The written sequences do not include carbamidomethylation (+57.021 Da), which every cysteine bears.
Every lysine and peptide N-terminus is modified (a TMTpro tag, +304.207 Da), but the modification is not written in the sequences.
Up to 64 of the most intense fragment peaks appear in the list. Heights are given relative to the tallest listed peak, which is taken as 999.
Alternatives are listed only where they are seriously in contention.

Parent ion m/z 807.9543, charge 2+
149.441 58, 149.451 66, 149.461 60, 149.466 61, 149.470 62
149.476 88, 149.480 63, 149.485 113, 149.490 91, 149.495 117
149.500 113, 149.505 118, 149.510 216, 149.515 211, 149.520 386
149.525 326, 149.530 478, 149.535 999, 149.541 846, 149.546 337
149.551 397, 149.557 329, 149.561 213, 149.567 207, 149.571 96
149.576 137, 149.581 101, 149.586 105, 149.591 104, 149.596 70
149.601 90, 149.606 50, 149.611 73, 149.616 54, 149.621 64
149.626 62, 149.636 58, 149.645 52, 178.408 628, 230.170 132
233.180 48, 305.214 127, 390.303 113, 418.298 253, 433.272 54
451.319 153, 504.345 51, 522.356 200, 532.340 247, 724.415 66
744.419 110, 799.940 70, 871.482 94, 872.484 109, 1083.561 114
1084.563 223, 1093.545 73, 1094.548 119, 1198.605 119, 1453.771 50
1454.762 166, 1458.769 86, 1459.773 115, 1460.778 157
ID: LNPDFSDAK (90%)
PTMs: only the fixed ones
Elemental formula: C60[13C]14H117N13[15N]4O22
Calculated mass: 1613.8910 Da
Precursor error: +1.9 ppm
Intensity explained: 15%
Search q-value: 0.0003
Organism: Homo sapiens
Neutral mass: 1613.894 Da
Peak labels: 451.319 (y1), 522.356 (y2), 724.415 (y4), 871.482 (y5), 1083.561 (y7), 418.298 (b1), 532.340 (b2), 744.419 (b4), 1093.545 (b7), 390.303 (a1), 504.345 (a2), 305.214 (intact tag)

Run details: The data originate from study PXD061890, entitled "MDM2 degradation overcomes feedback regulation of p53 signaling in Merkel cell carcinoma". organism=Homo sapiens. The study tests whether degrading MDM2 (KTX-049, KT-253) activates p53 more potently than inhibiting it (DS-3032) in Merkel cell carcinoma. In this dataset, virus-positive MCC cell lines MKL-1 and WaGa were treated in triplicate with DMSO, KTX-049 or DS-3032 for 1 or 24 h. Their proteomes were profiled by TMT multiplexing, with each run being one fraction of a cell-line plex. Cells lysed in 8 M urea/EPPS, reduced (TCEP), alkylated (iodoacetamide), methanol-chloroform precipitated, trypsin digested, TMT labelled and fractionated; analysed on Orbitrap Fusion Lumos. The proteins had been digested by trypsin. Which instrument and fragmentation? Orbitrap Fusion Lumos and HCD.